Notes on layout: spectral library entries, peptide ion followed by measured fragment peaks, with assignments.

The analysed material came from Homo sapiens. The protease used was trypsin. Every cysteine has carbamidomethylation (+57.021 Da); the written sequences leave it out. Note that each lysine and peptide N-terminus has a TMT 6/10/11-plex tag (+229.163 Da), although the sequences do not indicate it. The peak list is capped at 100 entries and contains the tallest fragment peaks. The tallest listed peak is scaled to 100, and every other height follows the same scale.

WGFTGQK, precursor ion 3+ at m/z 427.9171
120.081	10	immonium F
133.065	4	?
138.055	47	?
144.066	47	?
150.055	2	?
155.070	2	?
159.092	3	immonium W
163.032	2	?
164.040	2	?
165.048	5	?
168.065	10	?
173.150	8	?
175.156	1	?
176.160	4	?
177.102	2	?
186.076	34	?
186.153	9	?
188.160	6	?
204.087	33	?
207.102	2	?
229.167	2	?
230.170	66	cleaved tag
233.078	3	?
295.090	1	?
301.128	2	?
366.705	1	?
376.275	16	y1
388.254	7	a1
416.250	12	b1
445.276	2	a2
473.270	11	b2
487.308	3	y2-17
494.854	2	?
495.364	5	?
495.834	3	?
496.320	5	?
504.334	2	y2
536.774	1	?
544.330	2	y3-17
561.355	9	y3
592.345	6	a3
619.359	2	?
620.339	10	b3
632.864	2	?
633.361	2	?
640.871	8	?
641.371	100	parent^2
662.404	6	y4
721.387	3	b4
778.407	2	b5
809.472	2	y5
866.492	9	y6
906.467	2	b6
924.475	2	?
1052.573	5	?
1123.608	6	?
1124.610	9	?
1126.618	11	?
1127.618	13	?
Confidence: 99%